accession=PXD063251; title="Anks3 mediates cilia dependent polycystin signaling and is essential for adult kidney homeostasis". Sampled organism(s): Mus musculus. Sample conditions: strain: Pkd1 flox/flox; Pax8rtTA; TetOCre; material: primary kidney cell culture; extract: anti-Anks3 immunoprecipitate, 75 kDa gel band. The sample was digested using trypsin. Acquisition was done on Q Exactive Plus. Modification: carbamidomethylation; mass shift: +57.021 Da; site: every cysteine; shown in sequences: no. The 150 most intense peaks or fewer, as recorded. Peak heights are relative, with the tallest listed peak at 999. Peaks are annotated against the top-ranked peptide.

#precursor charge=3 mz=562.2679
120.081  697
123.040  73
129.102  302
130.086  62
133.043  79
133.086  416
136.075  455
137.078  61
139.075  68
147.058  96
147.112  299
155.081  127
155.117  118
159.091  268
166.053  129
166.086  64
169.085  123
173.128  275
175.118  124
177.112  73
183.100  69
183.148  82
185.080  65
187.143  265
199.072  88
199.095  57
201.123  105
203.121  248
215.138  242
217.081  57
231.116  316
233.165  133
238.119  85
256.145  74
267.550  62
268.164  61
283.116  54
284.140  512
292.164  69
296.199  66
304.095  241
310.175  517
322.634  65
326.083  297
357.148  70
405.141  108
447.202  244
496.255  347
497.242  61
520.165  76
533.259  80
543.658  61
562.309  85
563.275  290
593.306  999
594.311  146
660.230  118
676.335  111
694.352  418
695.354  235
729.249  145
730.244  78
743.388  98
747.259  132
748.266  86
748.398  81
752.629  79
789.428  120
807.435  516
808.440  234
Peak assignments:
* 129.102 = y1-18
* 130.086 = y1-17
* 133.043 = a1
* 136.075 = Y immonium
* 137.078 = Y immonium 13C
* 147.112 = y1
* 159.091 = W immonium
* 173.128 = int SI-28
* 187.143 = int LT-28
* 199.072 = int TD-18
* 201.123 = int SI
* 215.138 = int LT
* 217.081 = int TD
* 256.145 = int PW-28
* 284.140 = int PW
* 292.164 = y2-18
* 304.095 = b2
* 310.175 = y2
* 405.141 = b3
* 447.202 = int PWY
* 496.255 = y3
* 520.165 = b4
* 593.306 = y4
* 594.311 = y4 13C
* 660.230 = b6-18
* 676.335 = y5-18
* 694.352 = y5
* 695.354 = y5 13C
* 747.259 = b7-18
* 748.266 = b7-18 13C
* 789.428 = y6-18
* 807.435 = y6
* 808.440 = y6 13C
Assignment: CE(me)TDGTSILTPWYK
Probability correct: 0.90
PTMs: methylation on E2
Theoretical neutral mass: 1683.7814 Da
Share of listed intensity explained: 62%
Backbone bonds with an ion: 9 of 13
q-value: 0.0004
Precursor neutral mass: 1683.782 Da
Order not fixed by the main ion series: C1-E2, G5-I8